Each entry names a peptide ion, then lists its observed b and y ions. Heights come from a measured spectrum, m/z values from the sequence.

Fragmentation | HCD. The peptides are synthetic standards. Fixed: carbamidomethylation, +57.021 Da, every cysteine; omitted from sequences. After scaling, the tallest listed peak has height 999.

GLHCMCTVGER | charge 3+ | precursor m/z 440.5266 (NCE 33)
171.113[60] (b2+)
175.119[430] (y1+)
181.095[20] (y3++)
230.629[30] (y4++)
304.162[60] (y2+)
308.172[110] (b3+)
361.183[999] (y3+)
380.140[20] (b6++)
460.251[490] (y4+)
468.202[160] (b4+)
561.299[310] (y5+)
599.243[130] (b5+)
721.330[60] (y6+)
759.273[40] (b6+)
860.321[40] (b7+)

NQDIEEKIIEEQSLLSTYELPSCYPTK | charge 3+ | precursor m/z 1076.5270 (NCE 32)
147.113[70] (y1+)
243.109[220] (b2+)
248.160[40] (y2+)
345.213[370] (y3+)
358.136[200] (b3+)
426.700[20] (y7++)
471.220[110] (b4+)
508.277[140] (y4+)
600.262[50] (b5+)
606.809[40] (b10++)
668.307[70] (y5+)
671.330[60] (b11++)
729.305[80] (b6+)
735.360[50] (b12++)
755.339[40] (y6+)
778.876[130] (b13++)
779.877[20] (y13++)
835.418[40] (b14++)
852.392[999] (y7+)
857.400[50] (b7+)
891.960[20] (b15++)
935.476[20] (b16++)
965.476[240] (y8+)
970.484[170] (b8+)
1083.568[180] (b9+)
1094.519[200] (y9+)
1212.611[110] (b10+)
1257.582[160] (y10+)
1341.653[70] (b11+)
1358.630[130] (y11+)
1360.652[30] (b23++)
1445.662[210] (y12+)
1558.746[90] (y13+)
1669.828[30] (b14+)
1671.830[30] (y14+)

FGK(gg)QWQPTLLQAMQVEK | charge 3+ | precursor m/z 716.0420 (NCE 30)
147.113[270] (y1+)
205.097[100] (b2+)
276.155[140] (y2+)
375.224[190] (y3+)
381.190[190] (b5++)
445.219[110] (b6++)
447.235[160] (b3+)
503.282[150] (y4+)
544.270[150] (b8++)
575.294[260] (b4+)
600.812[100] (b9++)
629.347[480] (y11++)
634.323[360] (y5+)
705.360[719] (y6+)
761.373[270] (b5+)
833.419[869] (y7+)
946.503[999] (y8+)
1000.507[80] (b16++)
1059.587[400] (y9+)
1087.532[100] (b8+)
1160.634[130] (y10+)
1257.687[629] (y11+)